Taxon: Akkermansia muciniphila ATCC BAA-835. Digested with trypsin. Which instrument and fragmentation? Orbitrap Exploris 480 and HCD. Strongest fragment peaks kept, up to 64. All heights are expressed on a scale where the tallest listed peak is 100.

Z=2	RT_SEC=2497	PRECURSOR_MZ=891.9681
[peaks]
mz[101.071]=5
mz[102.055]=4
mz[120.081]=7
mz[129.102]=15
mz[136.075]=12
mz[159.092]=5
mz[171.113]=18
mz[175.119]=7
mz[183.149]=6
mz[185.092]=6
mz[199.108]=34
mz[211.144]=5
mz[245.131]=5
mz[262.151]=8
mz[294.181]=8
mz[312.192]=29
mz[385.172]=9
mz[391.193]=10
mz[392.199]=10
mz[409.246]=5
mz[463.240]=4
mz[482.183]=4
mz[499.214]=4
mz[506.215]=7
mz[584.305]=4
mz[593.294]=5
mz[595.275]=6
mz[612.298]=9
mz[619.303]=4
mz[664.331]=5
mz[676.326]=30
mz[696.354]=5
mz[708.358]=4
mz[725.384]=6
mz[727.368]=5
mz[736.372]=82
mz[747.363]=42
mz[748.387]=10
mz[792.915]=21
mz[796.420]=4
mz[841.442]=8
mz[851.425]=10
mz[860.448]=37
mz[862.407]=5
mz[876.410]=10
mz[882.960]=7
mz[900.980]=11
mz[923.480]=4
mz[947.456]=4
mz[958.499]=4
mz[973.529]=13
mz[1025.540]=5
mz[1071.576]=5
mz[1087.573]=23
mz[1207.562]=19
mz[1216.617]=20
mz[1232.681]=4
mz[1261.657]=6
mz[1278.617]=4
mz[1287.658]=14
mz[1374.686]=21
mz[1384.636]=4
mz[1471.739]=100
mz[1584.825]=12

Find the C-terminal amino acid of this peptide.
It is arginine (R).

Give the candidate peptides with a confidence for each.
TPLPSAENLLAGLDESR 99%

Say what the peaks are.
ion	m/z
y14+	1471.739
y14++	736.372
y7+	747.363
y8+	860.448
b2+	199.108
y6+	676.326
b3+	312.192
y10+	1087.573
y13+	1374.686
y15++	792.915
y11+	1216.617
a2+	171.113
y12+	1287.658
y9+	973.529
y15+	1584.825
y3+	391.193
int PSAE	385.172
int PSAENL	612.298
y2+	262.151
b3-H2O+	294.181
y16++	841.442
y4+	506.215
parent-H2O++	882.960
y1+	175.119
int PL-CO	183.149
int PS	185.092
y14-H2O++	727.368
b4+	409.246
b7+	696.354
int PL	211.144
b9+	923.480
int PSAEN	499.214
y5+	619.303
immonium E	102.055
Probable co-eluting peptide: IMFLAPYAPDAPDFSK (2+), giving b2+ 245.131, b3+ 392.199, y5+ 593.294, y6+ 664.331, y8+ 876.410, y11+ 1207.562